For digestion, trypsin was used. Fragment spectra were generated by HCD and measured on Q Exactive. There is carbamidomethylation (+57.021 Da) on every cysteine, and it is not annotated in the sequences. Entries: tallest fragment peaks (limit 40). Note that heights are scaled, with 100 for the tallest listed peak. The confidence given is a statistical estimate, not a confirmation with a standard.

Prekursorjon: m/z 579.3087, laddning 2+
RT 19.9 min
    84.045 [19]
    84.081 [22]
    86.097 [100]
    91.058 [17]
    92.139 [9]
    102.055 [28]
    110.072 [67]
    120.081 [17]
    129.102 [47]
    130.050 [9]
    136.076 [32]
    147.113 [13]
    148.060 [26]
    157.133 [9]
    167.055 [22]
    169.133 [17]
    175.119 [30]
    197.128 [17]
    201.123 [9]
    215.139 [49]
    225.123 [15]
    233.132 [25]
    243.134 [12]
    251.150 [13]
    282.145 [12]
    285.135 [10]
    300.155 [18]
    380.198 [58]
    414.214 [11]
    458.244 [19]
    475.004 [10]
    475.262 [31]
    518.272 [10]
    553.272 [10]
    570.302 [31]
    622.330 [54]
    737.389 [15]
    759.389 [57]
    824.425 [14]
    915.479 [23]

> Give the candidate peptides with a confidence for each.
  EIGVHFSVNR - 99%

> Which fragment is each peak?
immonium E-H2O (84.045), immonium L/I (86.097), a1 (102.055), immonium H (110.072), immonium F (120.081), y1 (175.119), a2 (215.139), b2-H2O (225.123), b2 (243.134), b3-H2O (282.145), internal-HF (285.135), b3 (300.155), y6 2+ (380.198), y8 2+ (458.244), y4 (475.262), b5-H2O (518.272), parent-H2O 2+ (570.302), y5 (622.330), y6 (759.389), y8 (915.479)

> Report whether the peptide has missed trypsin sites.
Count: 0.

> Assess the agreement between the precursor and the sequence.
Using the theoretical m/z of 579.3067, one obtains an error of +3.4 ppm.

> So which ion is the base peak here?
The m/z 86.097 peak is immonium L/I, meaning the immonium ion of leucine or isoleucine.

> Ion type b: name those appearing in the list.
b2 and b3.